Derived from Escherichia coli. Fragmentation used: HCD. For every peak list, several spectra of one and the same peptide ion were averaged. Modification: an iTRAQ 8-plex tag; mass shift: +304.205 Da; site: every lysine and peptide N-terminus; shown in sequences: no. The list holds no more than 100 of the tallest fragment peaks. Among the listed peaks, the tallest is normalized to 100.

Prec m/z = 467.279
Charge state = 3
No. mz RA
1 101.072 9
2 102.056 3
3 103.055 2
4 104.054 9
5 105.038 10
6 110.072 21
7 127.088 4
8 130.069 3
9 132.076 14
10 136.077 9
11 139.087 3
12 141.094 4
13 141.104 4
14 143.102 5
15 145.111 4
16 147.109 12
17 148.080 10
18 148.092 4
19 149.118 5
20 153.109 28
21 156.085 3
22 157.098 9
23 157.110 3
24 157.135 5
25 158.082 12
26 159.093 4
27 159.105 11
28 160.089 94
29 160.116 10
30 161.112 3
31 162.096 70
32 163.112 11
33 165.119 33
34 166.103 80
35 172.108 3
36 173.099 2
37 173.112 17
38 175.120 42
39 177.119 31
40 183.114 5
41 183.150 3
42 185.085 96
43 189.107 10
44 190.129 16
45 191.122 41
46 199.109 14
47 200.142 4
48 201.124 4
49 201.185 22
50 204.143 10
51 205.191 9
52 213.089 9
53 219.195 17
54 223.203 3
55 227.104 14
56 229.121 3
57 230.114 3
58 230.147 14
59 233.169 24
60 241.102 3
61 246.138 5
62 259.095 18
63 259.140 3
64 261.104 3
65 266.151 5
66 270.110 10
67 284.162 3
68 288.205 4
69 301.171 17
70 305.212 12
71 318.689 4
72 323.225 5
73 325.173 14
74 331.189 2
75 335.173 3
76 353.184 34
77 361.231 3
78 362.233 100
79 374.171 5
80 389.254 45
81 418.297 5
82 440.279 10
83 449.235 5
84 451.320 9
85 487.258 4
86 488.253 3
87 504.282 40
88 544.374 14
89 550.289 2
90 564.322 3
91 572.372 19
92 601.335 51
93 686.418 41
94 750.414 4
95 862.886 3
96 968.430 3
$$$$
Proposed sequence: GPLNLPN(+0.98)LTR
ID confidence: 99%
Molecular formula: C55[13C]7H106N17[15N]O18 | Bond coverage: 7 of 9 | Taxon: Escherichia coli | Stretches of unproven order: P2-L3, L8-T9
Peak annotations: 362.233 b1; 601.335 y5; 389.254 y3; 175.120 y1; 686.418 b4; 504.282 y4; 572.372 b3; 301.171 y5++; 544.374 a3; 305.212 intact tag; 487.258 y4-NH3; 259.140 y2-NH3; 157.110 y1-H2O